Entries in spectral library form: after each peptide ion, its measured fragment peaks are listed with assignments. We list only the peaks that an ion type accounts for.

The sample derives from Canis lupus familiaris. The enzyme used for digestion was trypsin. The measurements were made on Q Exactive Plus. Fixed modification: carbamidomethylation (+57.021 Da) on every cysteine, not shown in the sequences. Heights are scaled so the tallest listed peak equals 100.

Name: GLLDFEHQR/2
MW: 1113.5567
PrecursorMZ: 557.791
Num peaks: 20
86.097 100 imm(L/I)
101.071 6 imm(Q)
102.055 3 imm(E)
110.072 14 imm(H)
112.087 4 imm(R-NH3)
120.081 14 imm(F)
143.118 44 a2
171.113 17 b2
175.119 19 y1
201.124 6 internal LD-CO
229.118 6 internal LD
303.177 8 y2
358.677 5 y5 2+
416.192 8 y6 2+
440.236 15 y3
472.734 5 y7 2+
569.279 9 y4
716.348 19 y5
831.374 25 y6
944.456 10 y7
Conf.: strong